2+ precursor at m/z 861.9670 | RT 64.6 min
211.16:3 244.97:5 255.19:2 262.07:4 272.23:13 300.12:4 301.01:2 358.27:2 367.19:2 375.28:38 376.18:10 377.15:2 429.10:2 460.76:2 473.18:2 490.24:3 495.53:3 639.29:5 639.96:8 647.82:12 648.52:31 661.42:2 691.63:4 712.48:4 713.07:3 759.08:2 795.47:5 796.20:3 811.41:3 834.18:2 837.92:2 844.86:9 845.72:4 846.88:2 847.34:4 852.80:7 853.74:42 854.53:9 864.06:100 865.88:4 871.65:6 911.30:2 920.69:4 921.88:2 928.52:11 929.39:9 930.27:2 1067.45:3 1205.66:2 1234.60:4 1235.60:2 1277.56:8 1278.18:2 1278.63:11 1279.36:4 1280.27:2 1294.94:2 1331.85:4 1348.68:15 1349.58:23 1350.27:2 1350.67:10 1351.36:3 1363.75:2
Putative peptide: WLEPLRGPNGLDLSR - 99%
Mods: none | Molecular formula: C77H123N23O22 | Precursor mass error: -1.1 ppm | Intensity explained: 28% | Bonds covered: 8 of 14 | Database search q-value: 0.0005 | Protein match: Photosystem II CP43 reaction center protein (psbC, P56778) | Organism: Arabidopsis thaliana | Precursor neutral mass: 1721.919 Da | Order not fixed by the main ion series: W1-L2, P4-L5, P8-L11, S14-R15
Interpreted peaks:
  262.07 y2
  272.23 a2
  300.12 b2
  375.28 y3
  376.18 y3+i
  429.10 b3
  490.24 y4
  639.29 b5
  647.82 y12^2
  712.48 y13^2
  795.47 b6
  871.65 y8
  928.52 y9
  1067.45 y10-17
  1205.66 a11
  1331.85 b12-17
  1348.68 b12

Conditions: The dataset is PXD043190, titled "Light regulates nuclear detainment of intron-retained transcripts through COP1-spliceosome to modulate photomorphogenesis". Taxonomy: Arabidopsis thaliana. Protease used: trypsin. MS2 spectra: HCD, acquired on Orbitrap Fusion. Fragments were measured at unit resolution, so match them within 0.5 m/z.